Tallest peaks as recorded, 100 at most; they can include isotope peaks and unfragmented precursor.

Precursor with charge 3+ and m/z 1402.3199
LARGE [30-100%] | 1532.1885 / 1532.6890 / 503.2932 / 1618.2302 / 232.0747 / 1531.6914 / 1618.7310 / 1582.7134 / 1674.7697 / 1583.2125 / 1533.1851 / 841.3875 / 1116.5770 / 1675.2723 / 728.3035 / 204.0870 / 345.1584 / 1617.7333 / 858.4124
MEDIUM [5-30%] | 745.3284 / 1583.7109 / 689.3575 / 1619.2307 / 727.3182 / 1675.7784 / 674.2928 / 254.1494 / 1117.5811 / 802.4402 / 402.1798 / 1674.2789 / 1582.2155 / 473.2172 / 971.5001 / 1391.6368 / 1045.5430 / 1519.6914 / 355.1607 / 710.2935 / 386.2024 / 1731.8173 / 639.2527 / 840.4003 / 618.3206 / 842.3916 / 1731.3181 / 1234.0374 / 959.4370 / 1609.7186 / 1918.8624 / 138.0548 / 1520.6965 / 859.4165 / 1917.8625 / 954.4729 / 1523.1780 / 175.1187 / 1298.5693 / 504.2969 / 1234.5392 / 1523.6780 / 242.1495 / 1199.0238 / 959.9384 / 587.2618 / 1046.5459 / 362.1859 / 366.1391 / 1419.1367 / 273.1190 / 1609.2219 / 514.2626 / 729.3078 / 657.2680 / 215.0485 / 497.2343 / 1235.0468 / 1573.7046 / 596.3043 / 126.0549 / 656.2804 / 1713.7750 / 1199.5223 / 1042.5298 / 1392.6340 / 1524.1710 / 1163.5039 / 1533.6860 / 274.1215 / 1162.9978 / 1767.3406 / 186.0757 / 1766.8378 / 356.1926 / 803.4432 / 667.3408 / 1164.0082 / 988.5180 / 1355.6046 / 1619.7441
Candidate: AC(cam)LQNSAIIATPEQLQAAYEDGFH(cam)QC(cam)DAGWLADQTVR, probability 90%
Modifications: carbamidomethylation on C2, carbamidomethylation on H24 and carbamidomethylation on C26 | Formula: C180H274N52O61S2 | Mass error: +0.0 ppm | Cleavages seen: 24 of 36
Ion assignments: 175.1187 is y1 | 232.0747 is b2 | 242.1495 is int. LQ | 273.1190 is int. NSA | 274.1215 is int. C(cam)L | 345.1584 is b3 | 355.1607 is int. PEQ | 356.1926 is int. LQN | 386.2024 is int. NSAI | 402.1798 is int. C(cam)LQ | 473.2172 is b4 | 503.2932 is y4 | 504.2969 is y4+i | 587.2618 is b5 | 596.3043 is int. PEQLQ | 618.3206 is y5 | 656.2804 is b6-H2O | 657.2680 is b6-NH3 | 667.3408 is int. PEQLQA | 674.2928 is b6 | 689.3575 is y6 | 727.3182 is b7-H2O | 728.3035 is b7-NH3 | 729.3078 is b7-NH3+i | 745.3284 is b7 | 802.4402 is y7 | 803.4432 is y7+i | 840.4003 is b8-H2O | 841.3875 is b8-NH3 | 842.3916 is b8-NH3+i | 858.4124 is b8 | 859.4165 is b8+i | 954.4729 is b9-NH3 | 959.4370 is y16(2+) | 959.9384 is y16(2+)+i | 971.5001 is b9 | 988.5180 is y8 | 1042.5298 is b10 | 1045.5430 is y9 | 1046.5459 is y9+i | 1116.5770 is y10 | 1117.5811 is y10+i | 1162.9978 is y19(2+) | 1163.5039 is y19(2+)+i | 1164.0082 is y19(2+)+2i | 1234.0374 is y21(2+) | 1234.5392 is y21(2+)+i | 1235.0468 is y21(2+)+2i | 1391.6368 is y12 | 1392.6340 is y12+i | 1519.6914 is y13 | 1520.6965 is y13+i | 1523.1780 is y26-NH3(2+) | 1523.6780 is y26-NH3(2+)+i | 1524.1710 is y26-NH3(2+)+2i | 1531.6914 is y26(2+) | 1532.1885 is y26(2+)+i | 1532.6890 is y26(2+)+2i | 1533.1851 is y26(2+)+3i | 1573.7046 is y27-NH3(2+) | 1582.2155 is y27(2+) | 1582.7134 is y27(2+)+i | 1583.2125 is y27(2+)+2i | 1583.7109 is y27(2+)+3i | 1609.2219 is b29(2+) | 1609.7186 is b29(2+)+i | 1617.7333 is y28(2+) | 1618.2302 is y28(2+)+i | 1618.7310 is y28(2+)+2i | 1619.2307 is y28(2+)+3i | 1674.2789 is y29(2+) | 1674.7697 is y29(2+)+i | 1675.2723 is y29(2+)+2i | 1675.7784 is y29(2+)+3i | 1713.7750 is y14 | 1917.8625 is y16 | 1918.8624 is y16+i

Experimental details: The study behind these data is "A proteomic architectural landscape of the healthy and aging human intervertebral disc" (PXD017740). Sample species: Homo sapiens. Conditions of this sample: material: intervertebral disc; extract: 4M guanidine hydrochloride extract, tryptic peptides; fraction: high pH reversed-phase fraction 2. The sample was digested using trypsin. The mass spectrometer used was Orbitrap Fusion Lumos, with HCD as the fragmentation method.